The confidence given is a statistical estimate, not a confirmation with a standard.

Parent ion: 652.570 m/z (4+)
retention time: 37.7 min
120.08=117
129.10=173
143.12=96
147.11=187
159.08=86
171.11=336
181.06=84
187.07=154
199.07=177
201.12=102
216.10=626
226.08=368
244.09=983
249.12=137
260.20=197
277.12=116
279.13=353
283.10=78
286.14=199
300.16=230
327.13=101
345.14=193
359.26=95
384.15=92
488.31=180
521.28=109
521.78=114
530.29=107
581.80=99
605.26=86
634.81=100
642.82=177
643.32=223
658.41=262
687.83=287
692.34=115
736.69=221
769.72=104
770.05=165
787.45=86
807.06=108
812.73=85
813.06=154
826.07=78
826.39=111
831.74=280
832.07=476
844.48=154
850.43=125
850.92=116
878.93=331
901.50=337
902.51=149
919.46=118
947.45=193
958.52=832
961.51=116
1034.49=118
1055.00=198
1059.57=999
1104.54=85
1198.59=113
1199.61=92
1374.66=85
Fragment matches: a2 = 143.12, b2 = 171.11, y2 = 279.13, GEV internal = 286.14, b3 = 300.16, y9++ = 581.80, y11++ = 687.83, y5 = 692.34, y20+++ = 770.05, y21+++ = 813.06, y22+++ = 832.07, y14++ = 850.43, y15++ = 878.93, y7 = 919.46, y16++ = 947.45, y8 = 1034.49, y11 = 1374.66
Possible identities:
#1 LGEVVN[Deamidated]THGPVEPDKDNIRQEPY, probability 0.75
#2 LGEVVNTHGPVEPDKDNIRQEPY at M+1, probability 0.25
Protein match: Glycylpeptide N-tetradecanoyltransferase 1 (NMT1, P30419) | Protein positions: 128-150 | Taxon: Homo sapiens

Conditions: Source organism: Homo sapiens. Fragmentation method: HCD.